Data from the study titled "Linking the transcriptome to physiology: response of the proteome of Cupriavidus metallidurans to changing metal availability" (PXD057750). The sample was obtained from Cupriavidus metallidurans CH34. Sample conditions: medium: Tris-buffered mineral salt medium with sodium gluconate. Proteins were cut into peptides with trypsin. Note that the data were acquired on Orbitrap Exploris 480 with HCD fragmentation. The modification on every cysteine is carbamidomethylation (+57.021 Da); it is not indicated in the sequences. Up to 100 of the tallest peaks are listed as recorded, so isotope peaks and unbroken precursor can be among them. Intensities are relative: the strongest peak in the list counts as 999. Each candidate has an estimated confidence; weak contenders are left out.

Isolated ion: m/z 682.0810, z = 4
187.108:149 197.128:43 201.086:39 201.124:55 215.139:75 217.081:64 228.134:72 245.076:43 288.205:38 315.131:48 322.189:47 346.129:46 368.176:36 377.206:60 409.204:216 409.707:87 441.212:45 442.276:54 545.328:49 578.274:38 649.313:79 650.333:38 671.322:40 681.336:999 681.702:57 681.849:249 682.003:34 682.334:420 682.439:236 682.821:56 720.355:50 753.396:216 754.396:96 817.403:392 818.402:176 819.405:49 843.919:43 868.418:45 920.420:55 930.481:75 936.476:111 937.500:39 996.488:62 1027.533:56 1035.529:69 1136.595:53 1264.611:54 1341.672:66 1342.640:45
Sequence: SVGQEAVQIHGGMGVTDELPAAHM(ox)FK, 90%
PTMs: oxidation on M24
Chemical formula: C117H185N33O38S2
Calculated mass: 2724.3000 Da
Mass error: -1.9 ppm
Intensity explained: 28%
Backbone bonds with an ion: 7 of 25
Protein's organism: Cupriavidus metallidurans
Residues whose order the peaks leave open: S1-V2, G3-E18, M24-K26
Fragment matches:
| m/z | ion |
|---|---|
| 817.403 | y7 |
| 409.204 | y7^2 |
| 818.402 | y7 M+1 |
| 187.108 | b2 |
| 409.707 | y7^2 M+1 |
| 649.313 | y5 |
| 930.481 | y8 |
| 377.206 | y7-CH4SO^2 |
| 720.355 | y6 |
| 819.405 | y7 M+2 |
| 315.131 | internal GQE |
| 441.212 | y3 |
| 578.274 | y4 |